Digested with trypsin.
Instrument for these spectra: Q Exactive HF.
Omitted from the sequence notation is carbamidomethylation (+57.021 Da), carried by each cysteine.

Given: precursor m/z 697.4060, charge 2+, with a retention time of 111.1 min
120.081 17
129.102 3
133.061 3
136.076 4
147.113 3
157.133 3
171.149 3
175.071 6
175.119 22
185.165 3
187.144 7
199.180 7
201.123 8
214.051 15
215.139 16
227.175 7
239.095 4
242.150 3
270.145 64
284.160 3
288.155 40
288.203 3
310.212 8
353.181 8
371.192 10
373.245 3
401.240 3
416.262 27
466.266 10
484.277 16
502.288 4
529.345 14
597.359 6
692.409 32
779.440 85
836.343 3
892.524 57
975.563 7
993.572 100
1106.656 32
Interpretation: SSLLTLSYLGALR [0.99]
Formula: C63H108N16O19; Theoretical neutral mass: 1392.7977 Da; Bond coverage: 10 of 12; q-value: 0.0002; Precursor neutral mass: 1392.797 Da
Annotated peaks:
Imm-Y: 136.076
b2: 175.071
y1: 175.119
internal LT-CO: 187.144
internal LL-CO: 199.180
internal SL: 201.123
internal LT: 215.139
internal LL: 227.175
internal LGA: 242.150
b3-H2O: 270.145
b3: 288.155
y2: 288.203
a4: 373.245
b4: 401.240
y4: 416.262
b5-H2O: 484.277
b5: 502.288
y5: 529.345
b6-H2O: 597.359
y6: 692.409
y7: 779.440
y8: 892.524
y9-H2O: 975.563
y9: 993.572
y10: 1106.656